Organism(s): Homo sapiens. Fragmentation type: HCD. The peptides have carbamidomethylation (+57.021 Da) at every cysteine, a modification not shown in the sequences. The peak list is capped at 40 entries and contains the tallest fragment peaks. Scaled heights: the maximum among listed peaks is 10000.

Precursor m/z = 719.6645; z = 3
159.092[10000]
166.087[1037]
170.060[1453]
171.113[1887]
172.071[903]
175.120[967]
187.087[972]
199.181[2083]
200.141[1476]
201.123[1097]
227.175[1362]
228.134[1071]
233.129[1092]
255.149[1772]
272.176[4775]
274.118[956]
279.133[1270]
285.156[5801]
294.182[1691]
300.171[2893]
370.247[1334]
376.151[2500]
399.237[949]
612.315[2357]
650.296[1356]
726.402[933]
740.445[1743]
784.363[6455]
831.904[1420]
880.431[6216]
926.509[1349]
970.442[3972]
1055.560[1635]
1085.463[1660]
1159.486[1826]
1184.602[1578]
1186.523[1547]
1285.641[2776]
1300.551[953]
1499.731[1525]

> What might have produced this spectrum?
WLVANSWNTDWGDNGFFK [0.99]

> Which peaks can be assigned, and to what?
294.18	y2
612.32	y5
784.36	y7
970.44	y8
1085.46	y9
1186.52	y10
1300.55	y11
300.17	b2
399.24	b3
272.18	a2
171.11	internal-VA
172.07	internal-NG
274.12	internal-SW
285.16	internal-VAN
159.09	imm(W)

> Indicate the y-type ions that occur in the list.
y2, y5, y7, y8, y9, y10 and y11.

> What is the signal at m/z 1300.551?
The m/z 1300.551 peak is y11, meaning the last 11 residues (NTDWGDNGFFK), charge 1+.

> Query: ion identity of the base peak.
The identity of the m/z 159.092 peak is imm(W): the immonium ion of tryptophan.

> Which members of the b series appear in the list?
b2 and b3.